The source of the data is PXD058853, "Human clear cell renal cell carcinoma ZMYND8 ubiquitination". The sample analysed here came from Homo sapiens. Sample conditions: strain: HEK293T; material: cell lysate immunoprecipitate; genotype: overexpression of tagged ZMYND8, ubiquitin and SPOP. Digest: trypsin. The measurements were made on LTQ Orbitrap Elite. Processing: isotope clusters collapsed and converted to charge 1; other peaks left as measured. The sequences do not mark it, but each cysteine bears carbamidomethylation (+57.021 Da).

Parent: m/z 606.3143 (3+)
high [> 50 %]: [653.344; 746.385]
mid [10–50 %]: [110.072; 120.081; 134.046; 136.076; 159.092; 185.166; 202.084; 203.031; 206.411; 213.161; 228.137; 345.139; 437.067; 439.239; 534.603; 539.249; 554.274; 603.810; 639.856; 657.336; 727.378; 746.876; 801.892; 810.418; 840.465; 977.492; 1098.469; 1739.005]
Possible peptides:
* APKPEGFLPPPFPPPGGD | 0.85
Modifications: none
Calculated monoisotopic mass: 1815.9196 Da
Error: +0.8 ppm
Matched intensity: 29%
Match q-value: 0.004
From protein: RNA-binding protein EWS (EWSR1, Q01844)
Position in protein: 545-562
Protein's organism: Homo sapiens
Precursor neutral mass: 1815.921 Da
Order taken from the database: A1-F7, P9-F12, P15-G17
Fragment assignments: 120.081 immonium F; 134.046 y1; 345.139 y4; 439.239 int. PPPF; 539.249 y6; 639.856 b12(2+); 727.378 b7; 840.465 b8; 977.492 y10